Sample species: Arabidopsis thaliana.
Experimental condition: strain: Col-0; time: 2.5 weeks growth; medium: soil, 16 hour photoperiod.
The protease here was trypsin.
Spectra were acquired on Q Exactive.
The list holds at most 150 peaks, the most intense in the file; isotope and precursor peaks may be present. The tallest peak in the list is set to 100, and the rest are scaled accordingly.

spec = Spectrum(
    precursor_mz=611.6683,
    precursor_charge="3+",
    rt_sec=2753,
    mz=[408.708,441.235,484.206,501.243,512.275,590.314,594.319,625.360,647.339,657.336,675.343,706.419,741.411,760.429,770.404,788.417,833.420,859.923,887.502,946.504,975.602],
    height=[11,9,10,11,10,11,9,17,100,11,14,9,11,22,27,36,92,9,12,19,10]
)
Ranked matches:
- YPETIALVLWGTDNIK - good
Modified residues: none
Elemental formula: C86H133N19O25
Error: +6.0 ppm
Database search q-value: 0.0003
Neutral mass: 1831.983 Da
Peak identities: 408.71 (y7-NH3^2), 441.24 (PETI internal), 512.28 (PETIA internal), 590.31 (y5), 625.36 (PETIAL internal), 647.34 (y6), 657.34 (b6-H2O), 675.34 (b6), 760.43 (a7), 770.40 (b7-H2O), 788.42 (b7), 833.42 (y7), 887.50 (b8), 946.50 (y8)